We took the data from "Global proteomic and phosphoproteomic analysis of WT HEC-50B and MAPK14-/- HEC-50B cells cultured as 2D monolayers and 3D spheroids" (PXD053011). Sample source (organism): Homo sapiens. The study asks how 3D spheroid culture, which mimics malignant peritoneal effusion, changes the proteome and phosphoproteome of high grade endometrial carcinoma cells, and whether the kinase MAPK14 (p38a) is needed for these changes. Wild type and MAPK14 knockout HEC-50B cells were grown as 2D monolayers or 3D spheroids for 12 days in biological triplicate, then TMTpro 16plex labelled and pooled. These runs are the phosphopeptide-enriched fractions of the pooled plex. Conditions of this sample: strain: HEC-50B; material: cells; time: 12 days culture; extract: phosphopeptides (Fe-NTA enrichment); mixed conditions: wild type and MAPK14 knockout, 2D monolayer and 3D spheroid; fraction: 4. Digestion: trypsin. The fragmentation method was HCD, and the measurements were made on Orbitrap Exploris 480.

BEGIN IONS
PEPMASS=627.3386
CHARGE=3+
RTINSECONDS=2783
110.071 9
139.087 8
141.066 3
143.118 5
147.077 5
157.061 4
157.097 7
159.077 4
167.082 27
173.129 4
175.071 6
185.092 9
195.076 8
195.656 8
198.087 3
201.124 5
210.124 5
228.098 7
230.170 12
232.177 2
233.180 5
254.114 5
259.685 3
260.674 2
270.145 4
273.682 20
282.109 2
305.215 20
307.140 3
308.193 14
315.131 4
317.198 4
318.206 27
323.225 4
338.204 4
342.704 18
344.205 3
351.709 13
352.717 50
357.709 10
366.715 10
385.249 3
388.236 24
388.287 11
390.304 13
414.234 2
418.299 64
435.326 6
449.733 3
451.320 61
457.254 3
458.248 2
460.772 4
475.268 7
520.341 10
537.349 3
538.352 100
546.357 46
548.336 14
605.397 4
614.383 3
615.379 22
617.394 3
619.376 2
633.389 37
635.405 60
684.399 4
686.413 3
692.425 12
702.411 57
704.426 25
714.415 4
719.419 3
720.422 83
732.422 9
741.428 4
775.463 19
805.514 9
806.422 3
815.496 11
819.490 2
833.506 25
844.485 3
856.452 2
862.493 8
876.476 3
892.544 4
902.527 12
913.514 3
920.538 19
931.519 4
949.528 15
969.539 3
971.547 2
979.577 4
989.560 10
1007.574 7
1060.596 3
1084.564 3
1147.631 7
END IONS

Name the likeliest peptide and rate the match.
  (+304.21)-IQSSLSSAS(+79.97)PSK(+304.21), 0.99

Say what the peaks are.
538.352 = y2 | 720.422 = b4 | 418.299 = b1 | 451.320 = y1 | 635.405 = y3 | 702.411 = b4-H2O | 352.717 = y4-H3PO4++ | 546.357 = b2 | 633.389 = b3 | 167.082 = PS-H2O internal | 318.206 = y3++ | 704.426 = y4-H3PO4 | 833.506 = b5 | 388.236 = y5-H3PO4++ | 615.379 = b3-H2O | 305.215 = intact tag | 775.463 = y5-H3PO4 | 920.538 = b6 | 949.528 = y7-H3PO4 | 390.304 = a1 | 692.425 = a4 | 902.527 = b6-H2O | 815.496 = b5-H2O | 520.341 = y2-H2O | 989.560 = b7-H2O | 185.092 = PS internal | 805.514 = a5 | 862.493 = y6-H3PO4 | 1147.631 = b9-H3PO4 | 1007.574 = b7 | 475.268 = y7-H3PO4++ | 157.097 = PS-CO internal | 175.071 = SS internal | 147.077 = SS-CO internal | 201.124 = SL internal | 892.544 = a6 | 157.061 = SS-H2O internal | 605.397 = a3 | 979.577 = a7 | 173.129 = SL-CO internal | 159.077 = SA internal | 141.066 = SA-H2O internal | 617.394 = y3-H2O | 1060.596 = b8-H2O | 260.674 = y2-H2O++

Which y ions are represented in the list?
y1, y2 and y3.

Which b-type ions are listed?
b1, b2, b3, b4, b5, b6 and b7.

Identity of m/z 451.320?
Ion y1 is the peak at m/z 451.320: the last residue (K), charge 1+.